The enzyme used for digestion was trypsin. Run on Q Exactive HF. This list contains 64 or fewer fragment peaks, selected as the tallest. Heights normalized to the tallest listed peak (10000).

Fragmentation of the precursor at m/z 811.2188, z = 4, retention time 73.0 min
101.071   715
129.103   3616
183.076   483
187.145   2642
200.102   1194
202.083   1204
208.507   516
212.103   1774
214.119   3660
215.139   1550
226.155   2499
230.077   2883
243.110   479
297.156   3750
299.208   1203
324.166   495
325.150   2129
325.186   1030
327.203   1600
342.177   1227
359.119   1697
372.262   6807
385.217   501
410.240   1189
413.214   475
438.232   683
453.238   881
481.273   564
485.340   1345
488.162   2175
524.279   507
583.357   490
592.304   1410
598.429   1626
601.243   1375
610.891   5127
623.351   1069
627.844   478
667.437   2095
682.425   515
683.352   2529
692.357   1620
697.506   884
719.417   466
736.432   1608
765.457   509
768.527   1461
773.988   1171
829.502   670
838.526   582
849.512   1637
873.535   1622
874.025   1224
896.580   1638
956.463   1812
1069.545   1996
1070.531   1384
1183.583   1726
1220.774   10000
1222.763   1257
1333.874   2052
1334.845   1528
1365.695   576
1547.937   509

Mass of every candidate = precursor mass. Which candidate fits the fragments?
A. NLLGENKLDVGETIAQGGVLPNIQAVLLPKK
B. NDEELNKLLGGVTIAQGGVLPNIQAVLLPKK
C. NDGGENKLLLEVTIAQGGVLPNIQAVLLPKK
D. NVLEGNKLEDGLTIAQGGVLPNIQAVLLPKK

Answer: B
Counting the matched b and y ions gives 14 for A, 21 for B, 16 for C and 15 for D.

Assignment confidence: 99%
Assigned peaks:
immonium Q 101.071
y1-H2O 129.103
internal TI-CO 187.145
internal AQ 200.102
a2 202.083
internal PN 212.103
internal GGV 214.119
internal TI 215.139
internal PK 226.155
b2 230.077
internal QGG 243.110
internal LPN 325.186
internal LGGV 327.203
internal QGGV 342.177
b3 359.119
y3 372.262
y4 485.340
b4 488.162
internal PNIQA 524.279
b11^2 592.304
y5 598.429
b5 601.243
y11^2 610.891
internal PNIQAV 623.351
y12^2 667.437
b13-H2O^2 683.352
b13^2 692.357
y6 697.506
y7 768.527
y15^2 773.988
y16-NH3^2 829.502
y17^2 873.535
y8 896.580
b8 956.463
b9 1069.545
b11 1183.583
y11 1220.774
y12 1333.874
b13-H2O 1365.695